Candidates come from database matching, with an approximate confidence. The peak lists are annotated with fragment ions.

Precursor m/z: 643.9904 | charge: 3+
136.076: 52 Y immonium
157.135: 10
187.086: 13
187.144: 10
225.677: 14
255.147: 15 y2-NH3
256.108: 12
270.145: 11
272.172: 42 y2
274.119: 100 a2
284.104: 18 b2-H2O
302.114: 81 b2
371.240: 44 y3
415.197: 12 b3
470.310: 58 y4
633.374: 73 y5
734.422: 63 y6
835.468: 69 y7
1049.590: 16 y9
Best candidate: DWLSSYETLTTYVVPR (high, 99%)
Modifications: none | Chemical formula: C89H132N20O28 | Error: -1.4 ppm | Matched intensity: 90% | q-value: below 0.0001 | Source protein: V-type proton ATPase subunit C (LOC101251661, A0A3Q7FN07) | Location: 197-212 | Taxon: Solanum lycopersicum

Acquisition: Taxon: Solanum lycopersicum. Sample conditions: strain: Micro-Tom; material: stamens from 10 mm floral buds. The protein sample was treated with trypsin for digestion. The data come from Q Exactive.